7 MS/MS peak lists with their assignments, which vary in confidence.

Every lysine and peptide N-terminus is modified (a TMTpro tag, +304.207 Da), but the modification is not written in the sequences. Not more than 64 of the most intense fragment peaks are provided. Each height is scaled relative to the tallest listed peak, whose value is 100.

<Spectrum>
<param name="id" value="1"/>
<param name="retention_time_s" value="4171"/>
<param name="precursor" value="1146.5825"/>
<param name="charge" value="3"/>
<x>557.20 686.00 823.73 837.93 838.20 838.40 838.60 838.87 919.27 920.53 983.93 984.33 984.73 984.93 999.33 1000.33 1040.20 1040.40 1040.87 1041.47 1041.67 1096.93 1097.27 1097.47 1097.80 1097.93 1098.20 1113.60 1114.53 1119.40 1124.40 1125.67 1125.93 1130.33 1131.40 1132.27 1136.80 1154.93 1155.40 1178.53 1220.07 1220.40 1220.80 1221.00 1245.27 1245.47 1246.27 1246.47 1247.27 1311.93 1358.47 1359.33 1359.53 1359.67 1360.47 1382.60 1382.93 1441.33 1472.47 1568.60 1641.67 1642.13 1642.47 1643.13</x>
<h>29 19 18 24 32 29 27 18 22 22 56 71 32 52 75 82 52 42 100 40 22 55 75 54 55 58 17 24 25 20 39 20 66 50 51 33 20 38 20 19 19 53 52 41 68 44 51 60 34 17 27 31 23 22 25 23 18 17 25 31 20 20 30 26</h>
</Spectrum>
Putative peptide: FNKDQQSAFYEILN[Deamidated]MPNLNEEQR (confidence 60%) or FNKDQQSAFYEILNMPNLN[Deamidated]EEQR (confidence 15%) or FNKDQQSAFYEILNMPN[Deamidated]LNEEQR (confidence 15%)
Fragment ions (best match):
  999.33 y8
  1130.33 y9
  1245.27 y10
  1358.47 y11
  1220.80 y20^2+
  1113.60 b4
  557.20 b4^2+
  837.93 b9^2+
  919.27 b10^2+
  984.33 b11^2+
  1040.87 b12^2+
  1097.27 b13^2+
  1154.93 b14^2+
  1220.07 b15^2+
  1382.60 b18^2+
  1568.60 b21^2+

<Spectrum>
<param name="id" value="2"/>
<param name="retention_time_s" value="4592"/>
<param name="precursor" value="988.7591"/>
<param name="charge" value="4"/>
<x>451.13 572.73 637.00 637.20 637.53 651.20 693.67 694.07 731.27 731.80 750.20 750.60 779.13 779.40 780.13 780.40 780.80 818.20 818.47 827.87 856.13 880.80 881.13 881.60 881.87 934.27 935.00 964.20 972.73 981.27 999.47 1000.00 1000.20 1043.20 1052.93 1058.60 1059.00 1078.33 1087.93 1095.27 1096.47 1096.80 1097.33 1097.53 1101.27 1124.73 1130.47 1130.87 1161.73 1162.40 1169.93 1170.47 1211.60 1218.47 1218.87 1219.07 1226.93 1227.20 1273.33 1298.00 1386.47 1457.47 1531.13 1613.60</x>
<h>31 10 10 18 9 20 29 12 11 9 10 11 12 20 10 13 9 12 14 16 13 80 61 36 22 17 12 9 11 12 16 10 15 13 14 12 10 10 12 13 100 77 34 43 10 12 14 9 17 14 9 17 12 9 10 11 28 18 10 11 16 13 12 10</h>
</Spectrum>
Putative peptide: DQQSAFYEILNM[Oxidation]PNLNEEQRN[Deamidated]GFIQSLK (confidence 85%)
Modified residues: oxidation on M12 and deamidation on N21 | Calculated monoisotopic mass: 3950.9970 Da | Share of listed intensity explained: 34% | Bond coverage: 13 of 27 | Residues whose order the peaks leave open: D1-F6, Y7-E8, P13-L15, N16-R20, F23-I24, S26-L27
Fragment ions:
  451.13 y1
  651.20 y3
  779.40 y4
  1096.47 y7
  1211.60 y8
  1170.47 y17^2+
  1226.93 y18^2+
  818.47 y18^3+
  856.13 y19^3+
  981.27 b6
  1273.33 b8
  1386.47 b9
  1613.60 b11
  880.80 b12^2+
  1043.20 b15^2+
  1457.47 b22^2+

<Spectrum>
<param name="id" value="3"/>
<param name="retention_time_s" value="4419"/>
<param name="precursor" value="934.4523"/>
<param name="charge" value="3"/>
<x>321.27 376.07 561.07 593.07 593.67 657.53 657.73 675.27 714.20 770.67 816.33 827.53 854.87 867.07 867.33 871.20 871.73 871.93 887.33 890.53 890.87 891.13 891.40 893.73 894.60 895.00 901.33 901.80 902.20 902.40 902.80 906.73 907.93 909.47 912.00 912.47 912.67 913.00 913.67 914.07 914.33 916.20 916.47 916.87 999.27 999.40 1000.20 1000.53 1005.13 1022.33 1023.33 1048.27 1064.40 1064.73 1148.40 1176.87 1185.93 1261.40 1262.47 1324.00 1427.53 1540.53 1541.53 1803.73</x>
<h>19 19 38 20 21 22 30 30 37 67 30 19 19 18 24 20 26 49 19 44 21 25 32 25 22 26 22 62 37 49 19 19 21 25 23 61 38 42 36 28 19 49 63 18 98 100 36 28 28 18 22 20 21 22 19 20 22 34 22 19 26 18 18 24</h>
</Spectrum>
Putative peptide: EQQNAFYEILN[Deamidated]M[Oxidation]PNLNEEQR (confidence 35%) or EQQNAFYEILNM[Oxidation]PN[Deamidated]LNEEQR (confidence 5%)
Fragment ions (best match):
  561.07 y4
  675.27 y5
  902.40 y7
  999.40 y8
  1261.40 y10
  890.53 y14^2+
  1022.33 b6
  657.73 b8^2+
  1427.53 b9
  1540.53 b10
  770.67 b10^2+
  901.80 b12^2+
  1064.40 b15^2+
  1185.93 b17^2+
  1262.47 y10 13C
  1541.53 b10 13C

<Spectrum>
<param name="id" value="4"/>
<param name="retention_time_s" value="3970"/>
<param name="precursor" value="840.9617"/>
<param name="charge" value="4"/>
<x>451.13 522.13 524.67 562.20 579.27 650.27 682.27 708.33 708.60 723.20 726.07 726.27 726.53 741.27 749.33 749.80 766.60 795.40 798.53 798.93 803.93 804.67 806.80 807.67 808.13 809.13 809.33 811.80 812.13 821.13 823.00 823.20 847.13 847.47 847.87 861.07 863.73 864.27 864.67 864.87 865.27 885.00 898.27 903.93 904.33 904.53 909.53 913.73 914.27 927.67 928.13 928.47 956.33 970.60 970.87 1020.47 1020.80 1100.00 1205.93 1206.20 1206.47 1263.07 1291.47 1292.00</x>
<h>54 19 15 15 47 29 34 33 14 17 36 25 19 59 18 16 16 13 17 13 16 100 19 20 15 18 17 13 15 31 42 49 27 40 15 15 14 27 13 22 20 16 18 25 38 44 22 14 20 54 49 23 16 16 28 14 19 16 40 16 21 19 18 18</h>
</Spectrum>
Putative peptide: N[Deamidated]GFIQSLKDDPSQSAN[Deamidated]VLGEAQK (confidence 30%) or NGFIQSLKDDPSQSAN[Deamidated]VLGEAQK isolated at M+1 (confidence 20%) or N[Deamidated]GFIQSLKDDPSQ[Deamidated]SANVLGEAQK (confidence 20%) or NGFIQSLKDDPSQ[Deamidated]SANVLGEAQK isolated at M+1 (confidence 15%)
Fragment ions (best match):
  451.13 y1
  579.27 y2
  650.27 y3
  803.93 y17^3+
  749.33 b8^2+
  1020.80 b13^2+
  1206.47 b17^2+
  1263.07 b18^2+
  1291.47 b19^2+
  562.20 y2-NH3
  956.33 b12^2+ or y21-H2O^3+

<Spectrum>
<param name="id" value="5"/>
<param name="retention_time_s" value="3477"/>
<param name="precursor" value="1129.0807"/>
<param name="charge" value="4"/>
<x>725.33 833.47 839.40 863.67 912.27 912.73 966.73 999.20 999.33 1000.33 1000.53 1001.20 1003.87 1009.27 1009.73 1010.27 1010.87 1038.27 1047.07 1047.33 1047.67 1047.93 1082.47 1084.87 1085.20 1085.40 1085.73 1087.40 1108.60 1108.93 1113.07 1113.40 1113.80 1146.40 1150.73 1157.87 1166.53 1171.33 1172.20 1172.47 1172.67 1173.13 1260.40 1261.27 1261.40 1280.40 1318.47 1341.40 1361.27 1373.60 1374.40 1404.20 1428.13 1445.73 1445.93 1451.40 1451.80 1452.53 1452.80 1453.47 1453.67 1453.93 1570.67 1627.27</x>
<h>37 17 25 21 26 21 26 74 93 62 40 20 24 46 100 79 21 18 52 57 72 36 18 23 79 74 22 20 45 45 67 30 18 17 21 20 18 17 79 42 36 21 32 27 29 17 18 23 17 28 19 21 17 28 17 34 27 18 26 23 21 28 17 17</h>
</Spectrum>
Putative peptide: ADAQQNKFNKDQQSAFYEILNM[Oxidation]PNLNEEQR isolated at M+1 (confidence 70%)
Fragment ions:
  999.33 y8
  1146.40 y9
  1260.40 y10
  1373.60 y11
  1341.40 y28^3+
  912.27 b16^3+
  966.73 b17^3+
  1009.73 b18^3+
  1570.67 b19^2+
  1047.33 b19^3+
  1627.27 b20^2+
  1172.20 b22^3+
  1404.20 b28^3+
  1000.33 y8 13C
  1261.27 y10 13C

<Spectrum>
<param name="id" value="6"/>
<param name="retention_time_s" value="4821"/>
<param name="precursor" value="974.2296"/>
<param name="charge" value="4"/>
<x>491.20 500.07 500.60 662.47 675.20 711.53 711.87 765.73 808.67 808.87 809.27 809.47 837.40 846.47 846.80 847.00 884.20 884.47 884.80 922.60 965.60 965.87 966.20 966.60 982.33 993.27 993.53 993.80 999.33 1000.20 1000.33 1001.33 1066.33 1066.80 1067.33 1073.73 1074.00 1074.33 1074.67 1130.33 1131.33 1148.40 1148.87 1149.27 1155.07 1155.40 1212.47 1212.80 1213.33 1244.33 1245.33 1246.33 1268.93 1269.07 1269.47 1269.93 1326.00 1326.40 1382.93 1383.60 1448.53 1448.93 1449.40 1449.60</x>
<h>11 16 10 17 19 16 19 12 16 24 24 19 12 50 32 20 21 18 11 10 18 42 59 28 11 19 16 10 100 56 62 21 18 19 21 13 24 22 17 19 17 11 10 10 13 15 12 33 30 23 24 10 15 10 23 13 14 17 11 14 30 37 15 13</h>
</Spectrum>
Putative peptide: ADNN[Deamidated]FN[Deamidated]KEQQNAFYEILNMPNLNEEQR (confidence 10%) or ADN[Deamidated]NFN[Deamidated]KEQQNAFYEILNMPNLNEEQR (confidence 10%) or ADNN[Deamidated]FNKEQQN[Deamidated]AFYEILNMPNLNEEQR (confidence 10%) or ADNNFN[Deamidated]KEQQN[Deamidated]AFYEILNMPNLNEEQR (confidence 10%)
Fragment ions (best match):
  675.20 y5
  999.33 y8
  1130.33 y9
  491.20 b2
  993.27 b12^2+
  1066.80 b13^2+
  1148.40 b14^2+
  1212.80 b15^2+
  1269.47 b16^2+
  1326.00 b17^2+
  1382.93 b18^2+
  1448.53 b19^2+
  884.47 y7-H2O
  1000.20 y8 13C
  1131.33 y9 13C

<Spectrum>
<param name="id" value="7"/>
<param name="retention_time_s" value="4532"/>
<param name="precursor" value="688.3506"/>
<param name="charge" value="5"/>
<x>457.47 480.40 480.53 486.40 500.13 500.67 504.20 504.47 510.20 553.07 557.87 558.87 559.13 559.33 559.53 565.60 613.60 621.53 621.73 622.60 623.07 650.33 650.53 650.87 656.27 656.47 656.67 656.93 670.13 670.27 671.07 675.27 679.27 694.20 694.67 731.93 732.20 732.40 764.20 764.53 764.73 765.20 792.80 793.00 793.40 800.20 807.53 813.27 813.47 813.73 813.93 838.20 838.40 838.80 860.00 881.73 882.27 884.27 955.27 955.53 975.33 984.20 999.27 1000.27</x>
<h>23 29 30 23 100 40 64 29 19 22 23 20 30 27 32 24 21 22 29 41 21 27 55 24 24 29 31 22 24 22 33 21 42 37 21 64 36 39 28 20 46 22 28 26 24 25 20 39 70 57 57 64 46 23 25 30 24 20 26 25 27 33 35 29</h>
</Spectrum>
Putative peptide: FN[Deamidated]KDQQSAFYEILNMPNLNEEQR (confidence 75%) or FNKDQ[Deamidated]QSAFYEILNMPNLNEEQR (confidence 10%) or FNKDQQ[Deamidated]SAFYEILNMPNLNEEQR (confidence 5%)
Fragment ions (best match):
  675.27 y5
  999.27 y8
  679.27 y11^2+
  881.73 y14^2+
  955.53 y15^2+
  557.87 b4^2+

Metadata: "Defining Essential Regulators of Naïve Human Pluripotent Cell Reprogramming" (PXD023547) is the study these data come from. The sample is from Homo sapiens. Digestion of the proteins employed trypsin. Acquisition: CID on Orbitrap Fusion Lumos. Fragments were measured at unit resolution, so match them within 0.5 m/z.